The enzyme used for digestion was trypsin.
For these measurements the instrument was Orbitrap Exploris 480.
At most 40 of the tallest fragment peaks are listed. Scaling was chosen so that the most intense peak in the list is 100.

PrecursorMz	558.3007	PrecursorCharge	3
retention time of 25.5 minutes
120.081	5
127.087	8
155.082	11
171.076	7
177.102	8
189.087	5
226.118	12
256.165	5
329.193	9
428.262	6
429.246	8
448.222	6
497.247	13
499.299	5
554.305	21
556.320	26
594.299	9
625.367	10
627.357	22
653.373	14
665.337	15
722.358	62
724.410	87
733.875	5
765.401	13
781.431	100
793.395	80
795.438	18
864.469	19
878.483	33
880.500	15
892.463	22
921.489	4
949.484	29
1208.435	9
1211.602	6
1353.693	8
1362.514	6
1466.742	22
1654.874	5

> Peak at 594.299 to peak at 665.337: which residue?
Observed difference: 71.038. Matching residue: alanine (A). Residue mass: 71.037.

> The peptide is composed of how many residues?
Its length is 19 residues.

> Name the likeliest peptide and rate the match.
RGEPGPAGAVGPAGAVGPR
Match probability: 0.99

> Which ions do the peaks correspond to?
y9 (781.431), y8 (724.410), b9 (793.395), b8 (722.358), b11 (949.484), y6 (556.320), y7 (627.357), b10 (892.463), a10 (864.469), b7 (665.337), y10 (880.500), b5 (497.247), a9 (765.401), internal GPA (226.118), internal PG (155.082), b6 (594.299), y3 (329.193), internal PG-CO (127.087), y4 (428.262), y5 (499.299), a11 (921.489)